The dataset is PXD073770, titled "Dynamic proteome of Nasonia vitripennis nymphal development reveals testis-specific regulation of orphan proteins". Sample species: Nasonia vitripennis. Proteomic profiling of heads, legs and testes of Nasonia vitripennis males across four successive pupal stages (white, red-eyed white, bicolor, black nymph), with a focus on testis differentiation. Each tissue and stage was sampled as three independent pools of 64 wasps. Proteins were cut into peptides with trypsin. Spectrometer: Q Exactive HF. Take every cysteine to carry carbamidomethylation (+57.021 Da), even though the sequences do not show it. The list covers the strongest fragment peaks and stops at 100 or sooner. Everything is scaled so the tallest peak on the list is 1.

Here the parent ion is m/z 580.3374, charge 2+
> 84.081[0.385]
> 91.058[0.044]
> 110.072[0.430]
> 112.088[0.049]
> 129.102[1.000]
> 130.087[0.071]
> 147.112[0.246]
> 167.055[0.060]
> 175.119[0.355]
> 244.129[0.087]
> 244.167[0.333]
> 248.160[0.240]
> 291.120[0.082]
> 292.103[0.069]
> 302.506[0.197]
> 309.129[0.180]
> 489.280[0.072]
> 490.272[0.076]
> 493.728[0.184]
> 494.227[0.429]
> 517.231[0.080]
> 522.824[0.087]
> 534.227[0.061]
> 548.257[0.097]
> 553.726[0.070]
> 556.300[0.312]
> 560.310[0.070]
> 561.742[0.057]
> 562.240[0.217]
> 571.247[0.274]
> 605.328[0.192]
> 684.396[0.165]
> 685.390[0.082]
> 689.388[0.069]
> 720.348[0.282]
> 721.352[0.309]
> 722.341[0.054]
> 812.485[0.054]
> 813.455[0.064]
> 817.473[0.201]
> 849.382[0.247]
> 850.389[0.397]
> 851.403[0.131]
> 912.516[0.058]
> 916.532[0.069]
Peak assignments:
ion	m/z
imm. K-NH3	84.081
y1-H2O	129.102
y1-NH3	130.087
y1	147.112
b2	244.129
y2	248.160
y9^2+	522.824
y6	689.388
b7	813.455
y7	817.473
b8	912.516
y8	916.532
Rank 1: DKVKQDVVTK
Confidence: 90%
PTMs: none
Chemical formula: C50H90N14O17
Share of listed intensity explained: 31%
Backbone bonds with an ion: 7 of 9
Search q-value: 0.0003
Observed mass: 1158.660 Da